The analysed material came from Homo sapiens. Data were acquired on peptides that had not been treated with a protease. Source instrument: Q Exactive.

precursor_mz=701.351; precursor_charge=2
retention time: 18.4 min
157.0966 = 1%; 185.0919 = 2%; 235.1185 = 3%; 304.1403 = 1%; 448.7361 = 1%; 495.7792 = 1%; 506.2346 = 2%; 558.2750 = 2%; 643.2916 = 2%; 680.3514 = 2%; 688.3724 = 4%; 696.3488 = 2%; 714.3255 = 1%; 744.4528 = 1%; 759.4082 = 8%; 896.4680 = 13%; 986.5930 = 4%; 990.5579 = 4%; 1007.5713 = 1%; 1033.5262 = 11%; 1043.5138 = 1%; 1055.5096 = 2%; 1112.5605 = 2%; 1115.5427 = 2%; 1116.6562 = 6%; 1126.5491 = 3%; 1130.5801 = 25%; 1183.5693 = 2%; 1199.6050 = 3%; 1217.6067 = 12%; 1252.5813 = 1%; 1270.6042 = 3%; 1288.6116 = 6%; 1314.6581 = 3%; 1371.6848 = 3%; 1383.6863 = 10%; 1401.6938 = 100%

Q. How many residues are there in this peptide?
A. 15 residues long.

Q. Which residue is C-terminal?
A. L/I (leucine or isoleucine).

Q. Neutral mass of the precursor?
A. With 1.00728 as the proton mass, (m/z − 1.00728) × 2 = 1400.687 Da.

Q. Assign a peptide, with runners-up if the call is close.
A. SPSPHHAGRGAAGSL (very high, 99%)

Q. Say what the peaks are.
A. y8+ (688.37), y9+ (759.41), y10+ (896.47), y10++ (448.74), y11+ (1033.53), y12+ (1130.58), y13+ (1217.61), y14+ (1314.66), b2+ (185.09), b5+ (506.23), b6+ (643.29), b7+ (714.33), b11+ (1055.51), b12+ (1126.55), b13+ (1183.57), b14+ (1270.60), y12-H2O+ (1112.56), y13-H2O+ (1199.61), b14-H2O+ (1252.58), a2+ (157.10), prec+ (1401.69), int(PH) (235.12)

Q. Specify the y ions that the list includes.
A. y8, y9, y10, y11, y12, y13 and y14.